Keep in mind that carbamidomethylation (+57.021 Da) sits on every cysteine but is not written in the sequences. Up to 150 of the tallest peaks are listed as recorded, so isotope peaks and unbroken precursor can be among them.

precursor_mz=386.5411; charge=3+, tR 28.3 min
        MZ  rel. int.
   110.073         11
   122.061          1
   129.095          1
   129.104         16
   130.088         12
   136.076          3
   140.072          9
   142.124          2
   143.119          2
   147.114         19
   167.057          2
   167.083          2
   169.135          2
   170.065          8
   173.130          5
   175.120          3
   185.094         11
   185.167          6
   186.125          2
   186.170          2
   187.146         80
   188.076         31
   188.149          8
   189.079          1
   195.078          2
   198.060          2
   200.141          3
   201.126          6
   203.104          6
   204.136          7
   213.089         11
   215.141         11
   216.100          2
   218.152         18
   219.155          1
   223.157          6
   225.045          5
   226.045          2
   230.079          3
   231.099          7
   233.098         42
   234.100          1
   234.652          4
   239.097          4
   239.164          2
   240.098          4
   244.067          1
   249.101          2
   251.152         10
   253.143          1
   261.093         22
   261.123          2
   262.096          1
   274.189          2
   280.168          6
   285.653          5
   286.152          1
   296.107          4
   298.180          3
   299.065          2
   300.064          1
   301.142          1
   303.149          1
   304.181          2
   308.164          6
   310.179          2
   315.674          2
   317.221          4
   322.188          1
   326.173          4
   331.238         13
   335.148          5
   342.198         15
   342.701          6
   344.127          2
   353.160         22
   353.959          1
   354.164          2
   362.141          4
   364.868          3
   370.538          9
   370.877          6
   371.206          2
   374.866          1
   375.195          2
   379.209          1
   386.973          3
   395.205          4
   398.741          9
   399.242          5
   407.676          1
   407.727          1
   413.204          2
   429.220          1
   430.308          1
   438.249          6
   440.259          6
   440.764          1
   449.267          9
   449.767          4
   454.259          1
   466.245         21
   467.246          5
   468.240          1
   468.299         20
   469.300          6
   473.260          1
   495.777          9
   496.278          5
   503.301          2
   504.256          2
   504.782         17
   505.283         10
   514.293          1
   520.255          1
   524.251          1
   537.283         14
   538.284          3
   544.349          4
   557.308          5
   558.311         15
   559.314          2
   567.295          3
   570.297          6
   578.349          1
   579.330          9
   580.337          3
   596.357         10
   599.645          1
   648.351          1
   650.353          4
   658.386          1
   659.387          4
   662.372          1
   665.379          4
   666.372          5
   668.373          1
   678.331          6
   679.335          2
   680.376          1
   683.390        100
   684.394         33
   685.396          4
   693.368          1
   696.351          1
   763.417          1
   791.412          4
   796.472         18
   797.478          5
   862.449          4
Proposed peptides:
* METISQHIAK (99%)
Modified residues: none | Chemical formula: C49H84N14O16S | Monoisotopic mass: 1156.5910 Da | Precursor error: +9.0 ppm | Intensity explained: 67% | Cleavages seen: 8 of 9 | Protein's organism: Homo sapiens | Observed mass: 1156.601 Da | Residues whose order the peaks leave open: M1-E2
Assignments: 683.39: y6+, 187.15: int. TI-CO, 233.10: a2+, 684.39: y6+ isotope, 353.16: int. SQH, 261.09: b2+, 466.25: int. ISQH, 468.30: y4+, 147.11: y1+, 218.15: y2+, 796.47: y7+, 504.78: y9-H2O++, 129.10: y1-H2O+, 342.20: y6++, 331.24: y3+, 130.09: y1-NH3+, 213.09: int. ET-H2O, 110.07: imm. H, 215.14: int. TI, 251.15: int. HI, 596.36: y5+, 505.28: y9-H2O++ isotope, 398.74: y7++, 579.33: y5-NH3+, 449.27: y8++, 188.15: int. TI-CO isotope, 231.10: int. ET, 201.13: y2-NH3+, 223.16: int. HI-CO, 440.26: y8-H2O++, 203.10: int. ET-CO, 469.30: y4+ isotope, 342.70: y6++ isotope, 467.25: int. ISQH isotope, 335.15: int. SQH-H2O, 399.24: y7++ isotope, 797.48: y7+ isotope, 665.38: y6-H2O+, 449.77: y8++ isotope, 362.14: b3+, 234.65: y4++, 685.40: y6+ 2nd isotope, 200.14: y2-H2O+, 580.34: y5-NH3+ isotope, 344.13: b3-H2O+, 354.16: int. SQH isotope, 216.10: int. SQ, 440.76: y8-H2O++ isotope, 322.19: int. HIA, 234.10: a2+ isotope, 262.10: b2+ isotope, 219.16: y2+ isotope, 379.21: int. QHI

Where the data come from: Derived from Homo sapiens. Digest: trypsin. Peptide fragmentation: HCD.